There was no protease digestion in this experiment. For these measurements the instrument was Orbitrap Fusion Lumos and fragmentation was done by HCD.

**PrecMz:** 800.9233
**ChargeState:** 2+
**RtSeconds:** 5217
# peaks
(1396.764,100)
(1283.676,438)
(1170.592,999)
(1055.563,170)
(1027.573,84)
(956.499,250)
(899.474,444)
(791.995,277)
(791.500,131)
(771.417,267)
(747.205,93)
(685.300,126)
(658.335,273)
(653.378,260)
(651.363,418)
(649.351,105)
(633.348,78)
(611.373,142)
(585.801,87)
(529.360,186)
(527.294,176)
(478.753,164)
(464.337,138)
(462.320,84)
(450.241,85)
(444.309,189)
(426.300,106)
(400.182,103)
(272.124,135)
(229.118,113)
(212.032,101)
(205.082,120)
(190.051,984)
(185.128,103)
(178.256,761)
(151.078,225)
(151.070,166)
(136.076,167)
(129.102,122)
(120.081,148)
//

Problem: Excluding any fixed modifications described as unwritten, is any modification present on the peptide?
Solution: Modifications to report: none.

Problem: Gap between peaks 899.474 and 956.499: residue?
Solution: That is a gap of 57.025, so it matches glycine (G) (residue mass 57.021).

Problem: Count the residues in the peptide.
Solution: Length: 15 residues.

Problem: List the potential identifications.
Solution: DARALMLQGVDLLAD
Conf.: 0.99

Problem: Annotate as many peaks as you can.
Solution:
y2: 205.082
b5: 527.294
b6: 658.335
b7: 771.417
b8: 899.474
b8^2: 450.241
b9: 956.499
b9^2: 478.753
b10: 1055.563
b11: 1170.592
b11^2: 585.801
b12: 1283.676
b13: 1396.764
a10: 1027.573
internal AL: 185.128
internal DL: 229.118
internal GVD: 272.124
internal QGVD: 400.182